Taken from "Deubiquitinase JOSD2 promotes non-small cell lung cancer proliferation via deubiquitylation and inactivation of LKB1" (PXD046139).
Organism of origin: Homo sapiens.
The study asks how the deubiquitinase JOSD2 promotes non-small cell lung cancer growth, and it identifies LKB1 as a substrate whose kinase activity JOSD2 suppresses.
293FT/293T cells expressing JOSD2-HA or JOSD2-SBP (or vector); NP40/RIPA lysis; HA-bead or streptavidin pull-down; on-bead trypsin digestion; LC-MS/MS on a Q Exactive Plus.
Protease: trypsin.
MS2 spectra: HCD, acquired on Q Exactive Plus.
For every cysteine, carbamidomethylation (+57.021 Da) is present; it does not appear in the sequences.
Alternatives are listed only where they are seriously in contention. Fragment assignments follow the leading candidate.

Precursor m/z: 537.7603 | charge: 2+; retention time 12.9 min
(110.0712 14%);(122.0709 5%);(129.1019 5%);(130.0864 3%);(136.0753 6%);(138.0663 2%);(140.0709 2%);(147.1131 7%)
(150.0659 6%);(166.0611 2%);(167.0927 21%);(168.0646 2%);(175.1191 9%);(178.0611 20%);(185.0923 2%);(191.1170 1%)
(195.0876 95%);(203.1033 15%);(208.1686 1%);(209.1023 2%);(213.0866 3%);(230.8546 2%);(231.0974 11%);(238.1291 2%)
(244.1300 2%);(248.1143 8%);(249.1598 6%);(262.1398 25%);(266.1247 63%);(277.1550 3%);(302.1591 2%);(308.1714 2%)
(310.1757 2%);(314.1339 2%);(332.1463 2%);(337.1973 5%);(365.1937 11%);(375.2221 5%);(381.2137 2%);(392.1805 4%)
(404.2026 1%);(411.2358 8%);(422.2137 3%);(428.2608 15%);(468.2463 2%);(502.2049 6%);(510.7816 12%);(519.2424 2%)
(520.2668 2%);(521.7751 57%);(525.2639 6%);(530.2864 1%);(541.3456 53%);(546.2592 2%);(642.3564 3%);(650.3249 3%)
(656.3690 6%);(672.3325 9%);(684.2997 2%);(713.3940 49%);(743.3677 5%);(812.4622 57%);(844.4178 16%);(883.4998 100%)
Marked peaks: 147.1131 [y1], 310.1757 [y2], 381.2137 [y3], 468.2463 [y4], 525.2639 [y5], 672.3325 [y6], 743.3677 [y7], 844.4178 [y8], 231.0974 [b2], 332.1463 [b3], 129.1019 [y1-H2O], 130.0864 [y1-NH3], 213.0866 [b2-H2O], 314.1339 [b3-H2O], 203.1033 [a2], 136.0753 [Y immonium]
Candidates:
1. TETAFGSAYK: 90%
PTMs: none
Theoretical neutral mass: 1073.5029 Da
Intensity explained: 12%
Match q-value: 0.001
Source protein: Myosin-10 (MYH10, P35580)
Taxon: Homo sapiens
Observed mass: 1073.506 Da
Cleavage: one end was not made by the enzyme